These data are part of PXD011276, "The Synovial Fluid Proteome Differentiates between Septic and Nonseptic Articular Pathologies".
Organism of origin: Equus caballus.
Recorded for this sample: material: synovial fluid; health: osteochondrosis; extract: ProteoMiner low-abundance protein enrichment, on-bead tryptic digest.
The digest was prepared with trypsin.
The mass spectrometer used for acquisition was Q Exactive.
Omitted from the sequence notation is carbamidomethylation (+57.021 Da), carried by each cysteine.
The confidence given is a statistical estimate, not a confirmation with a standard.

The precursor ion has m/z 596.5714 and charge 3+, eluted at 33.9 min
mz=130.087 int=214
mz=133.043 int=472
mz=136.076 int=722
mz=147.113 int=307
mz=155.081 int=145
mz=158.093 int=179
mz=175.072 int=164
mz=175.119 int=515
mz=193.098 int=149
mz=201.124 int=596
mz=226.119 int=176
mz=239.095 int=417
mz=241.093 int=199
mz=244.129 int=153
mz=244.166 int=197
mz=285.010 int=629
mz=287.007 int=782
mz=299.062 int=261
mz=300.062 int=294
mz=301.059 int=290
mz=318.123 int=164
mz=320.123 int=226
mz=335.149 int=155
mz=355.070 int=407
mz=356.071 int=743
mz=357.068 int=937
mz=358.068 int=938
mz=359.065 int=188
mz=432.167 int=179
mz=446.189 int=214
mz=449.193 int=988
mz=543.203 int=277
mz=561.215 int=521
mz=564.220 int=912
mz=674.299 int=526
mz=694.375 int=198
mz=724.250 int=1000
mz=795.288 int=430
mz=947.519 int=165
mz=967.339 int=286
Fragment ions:
y1 175.119
y2 335.149
y3 449.193
y4 564.220
y5 724.250
y6 795.288
y8 967.339
b4 446.189
b5 561.215
b6 674.299
y1-NH3 158.093
y2-NH3 318.123
y3-NH3 432.167
b5-H2O 543.203
a2 175.072
int. FGD 320.123
Imm-C(cam) 133.043
Best hit: N(deam)SDKDIFGDACDNCR 0.95
Monoisotopic mass: 1786.6887 Da | Precursor error: +2.1 ppm | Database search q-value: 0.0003 | Organism: Equus caballus | Residues whose order the peaks leave open: N1-K4, G8-D9